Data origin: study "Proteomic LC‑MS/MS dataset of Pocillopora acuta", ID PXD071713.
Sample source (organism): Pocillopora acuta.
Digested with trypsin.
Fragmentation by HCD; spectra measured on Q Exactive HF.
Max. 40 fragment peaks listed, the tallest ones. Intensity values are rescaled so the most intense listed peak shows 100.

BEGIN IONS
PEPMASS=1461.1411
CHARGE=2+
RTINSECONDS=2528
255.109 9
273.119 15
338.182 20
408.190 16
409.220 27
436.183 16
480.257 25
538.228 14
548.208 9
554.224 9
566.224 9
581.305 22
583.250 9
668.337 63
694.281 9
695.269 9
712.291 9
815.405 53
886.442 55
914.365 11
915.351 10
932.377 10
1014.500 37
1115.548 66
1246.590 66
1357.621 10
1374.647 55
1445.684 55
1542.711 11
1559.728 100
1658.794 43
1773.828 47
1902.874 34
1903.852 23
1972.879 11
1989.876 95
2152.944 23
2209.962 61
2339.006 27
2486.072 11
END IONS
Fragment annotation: 338.182: y2 | 409.220: y3 | 480.257: y4 | 581.305: y5 | 668.337: y6 | 815.405: y7 | 886.442: y8 | 1014.500: y9 | 1115.548: y10 | 1246.590: y11 | 1374.647: y12 | 1445.684: y13 | 1559.728: y14 | 1658.794: y15 | 1773.828: y16 | 1902.874: y17 | 2152.944: y19 | 2209.962: y20 | 2339.006: y21 | 2486.072: y22 | 273.119: b3 | 436.183: b4 | 583.250: b5 | 712.291: b6 | 932.377: b8 | 1357.621: y12-NH3 | 1542.711: y14-NH3 | 1972.879: y18-NH3 | 255.109: b3-H2O | 566.224: b5-NH3 | 694.281: b6-H2O | 695.269: b6-NH3 | 914.365: b8-H2O | 915.351: b8-NH3 | 408.190: a4 | 554.224: int(NYFE)
Best candidate: GTNYFEGYSEDVNAQMTQAFSTAAYR - 99%
Theoretical neutral mass: 2920.2610 Da; Error: +2.3 ppm; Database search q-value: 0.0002